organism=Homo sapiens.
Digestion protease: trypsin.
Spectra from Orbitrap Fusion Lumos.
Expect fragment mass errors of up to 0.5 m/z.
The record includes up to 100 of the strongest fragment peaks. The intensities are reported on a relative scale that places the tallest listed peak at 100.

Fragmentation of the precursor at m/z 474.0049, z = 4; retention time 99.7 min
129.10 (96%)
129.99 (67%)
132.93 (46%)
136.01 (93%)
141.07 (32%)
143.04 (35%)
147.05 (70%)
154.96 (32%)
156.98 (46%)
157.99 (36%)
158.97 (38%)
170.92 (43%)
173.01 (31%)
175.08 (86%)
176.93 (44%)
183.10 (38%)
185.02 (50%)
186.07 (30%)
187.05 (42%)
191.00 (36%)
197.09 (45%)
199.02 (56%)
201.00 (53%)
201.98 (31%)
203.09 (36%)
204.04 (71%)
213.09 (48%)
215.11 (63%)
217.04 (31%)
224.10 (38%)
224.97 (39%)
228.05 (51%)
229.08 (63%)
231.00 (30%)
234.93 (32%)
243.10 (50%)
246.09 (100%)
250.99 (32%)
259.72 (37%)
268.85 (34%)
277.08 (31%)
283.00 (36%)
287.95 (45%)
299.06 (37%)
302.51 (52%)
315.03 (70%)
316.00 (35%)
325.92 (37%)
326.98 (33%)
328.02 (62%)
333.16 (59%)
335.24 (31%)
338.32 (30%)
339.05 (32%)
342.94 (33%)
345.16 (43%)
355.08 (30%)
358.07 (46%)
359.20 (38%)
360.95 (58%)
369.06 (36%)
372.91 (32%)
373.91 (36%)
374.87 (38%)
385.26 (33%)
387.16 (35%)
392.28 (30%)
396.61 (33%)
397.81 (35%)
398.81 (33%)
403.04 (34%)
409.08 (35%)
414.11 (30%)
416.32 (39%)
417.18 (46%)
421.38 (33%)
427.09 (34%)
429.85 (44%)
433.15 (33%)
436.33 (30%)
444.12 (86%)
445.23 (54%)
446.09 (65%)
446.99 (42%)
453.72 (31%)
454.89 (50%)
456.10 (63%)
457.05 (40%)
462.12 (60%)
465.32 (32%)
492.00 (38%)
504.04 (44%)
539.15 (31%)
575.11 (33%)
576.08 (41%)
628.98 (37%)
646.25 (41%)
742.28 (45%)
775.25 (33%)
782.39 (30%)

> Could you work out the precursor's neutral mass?
Using (m/z − 1.00728) × 4, the mass is 1891.990 Da.

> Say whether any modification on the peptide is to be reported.
No.

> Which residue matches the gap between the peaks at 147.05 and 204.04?
They sit 56.99 apart, and that matches glycine (G) (residue mass 57.02).

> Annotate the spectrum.
y2 204.04; y1 147.05; y4 462.12; y3 333.16; y6 646.25; y5 575.11; y7 775.25

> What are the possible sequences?
KKLQDFASTVEALEEGK - very strong